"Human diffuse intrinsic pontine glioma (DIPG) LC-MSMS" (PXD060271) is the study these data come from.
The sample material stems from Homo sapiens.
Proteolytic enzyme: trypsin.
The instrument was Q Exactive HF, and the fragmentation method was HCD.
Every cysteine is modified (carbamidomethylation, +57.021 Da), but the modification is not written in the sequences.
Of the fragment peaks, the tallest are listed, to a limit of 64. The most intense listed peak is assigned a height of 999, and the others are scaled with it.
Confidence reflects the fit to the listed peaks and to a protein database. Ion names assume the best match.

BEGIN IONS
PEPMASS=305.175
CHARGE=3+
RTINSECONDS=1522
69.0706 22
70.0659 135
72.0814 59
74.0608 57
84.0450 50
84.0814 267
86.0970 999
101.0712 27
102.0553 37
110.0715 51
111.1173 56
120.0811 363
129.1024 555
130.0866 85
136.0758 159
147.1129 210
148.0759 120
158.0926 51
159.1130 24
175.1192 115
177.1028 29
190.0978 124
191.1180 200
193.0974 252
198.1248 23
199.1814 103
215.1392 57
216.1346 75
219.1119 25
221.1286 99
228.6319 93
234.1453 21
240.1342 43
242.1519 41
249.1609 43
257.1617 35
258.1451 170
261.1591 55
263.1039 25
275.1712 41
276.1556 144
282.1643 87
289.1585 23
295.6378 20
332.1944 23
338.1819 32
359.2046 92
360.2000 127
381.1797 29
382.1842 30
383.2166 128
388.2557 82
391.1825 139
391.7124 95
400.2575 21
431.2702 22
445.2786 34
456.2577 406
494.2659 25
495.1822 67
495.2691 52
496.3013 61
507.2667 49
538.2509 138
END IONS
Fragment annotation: 70.0659 is P immonium; 84.0450 is E-H2O immonium; 84.0814 is K-NH3 immonium; 86.0970 is L/I immonium; 102.0553 is E immonium; 158.0926 is y1-NH3; 175.1192 is y1; 215.1392 is a2; 228.6319 is y4^2; 359.2046 is y3; 391.7124 is y7-H2O^2; 456.2577 is y4
Candidate: LESKPPSR - 0.80 or something unlisted - 0.20